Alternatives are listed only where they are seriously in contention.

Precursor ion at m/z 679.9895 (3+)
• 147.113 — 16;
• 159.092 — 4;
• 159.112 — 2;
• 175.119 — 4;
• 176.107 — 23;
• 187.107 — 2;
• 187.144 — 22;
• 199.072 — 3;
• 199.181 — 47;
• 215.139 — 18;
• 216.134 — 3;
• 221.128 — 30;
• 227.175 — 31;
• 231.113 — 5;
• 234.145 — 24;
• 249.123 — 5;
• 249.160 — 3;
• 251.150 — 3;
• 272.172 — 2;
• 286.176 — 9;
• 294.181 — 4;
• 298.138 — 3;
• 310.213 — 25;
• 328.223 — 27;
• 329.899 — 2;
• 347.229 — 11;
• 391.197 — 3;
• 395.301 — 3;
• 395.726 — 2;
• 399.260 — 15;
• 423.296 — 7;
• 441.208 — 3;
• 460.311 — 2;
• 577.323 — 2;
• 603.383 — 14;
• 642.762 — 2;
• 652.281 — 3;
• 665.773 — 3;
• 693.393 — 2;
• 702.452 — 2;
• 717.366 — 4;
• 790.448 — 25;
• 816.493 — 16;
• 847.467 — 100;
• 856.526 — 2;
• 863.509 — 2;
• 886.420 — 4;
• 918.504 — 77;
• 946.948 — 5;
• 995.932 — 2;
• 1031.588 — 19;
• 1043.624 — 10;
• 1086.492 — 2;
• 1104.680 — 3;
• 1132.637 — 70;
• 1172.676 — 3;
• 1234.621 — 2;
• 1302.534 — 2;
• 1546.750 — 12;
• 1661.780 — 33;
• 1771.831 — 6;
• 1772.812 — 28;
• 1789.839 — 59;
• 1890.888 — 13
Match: FTQDDYDRFENFLISK (prob. 99%)
Error: -0.6 ppm
Intensity explained: 28%
Cleavages seen: 9 of 15
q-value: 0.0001
Precursor neutral mass: 2036.947 Da
Order taken from the database: D5-D7, R8-F12
Ion assignments:
y1 147.113
y2-H2O 216.134
a2 221.128
b2-H2O 231.113
y2 234.145
b2 249.123
y3 347.229
y4 460.311
y9++ 577.323
y14-H2O++ 886.420
y12 1546.750
y13 1661.780
y14-H2O 1771.831
y14-NH3 1772.812
y14 1789.839
y15 1890.888

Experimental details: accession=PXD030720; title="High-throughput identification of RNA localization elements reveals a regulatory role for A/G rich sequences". The sample derives from Mus musculus. The sample: material: RNA pull-down eluate from differentiated neuronal cell lysate; extract: desthiobiotinylated RNA affinity purification. The proteins underwent trypsin digestion. Acquisition instrument: Q Exactive HF. Fragment peaks have been charge-reduced to 1+ wherever their charge could be determined.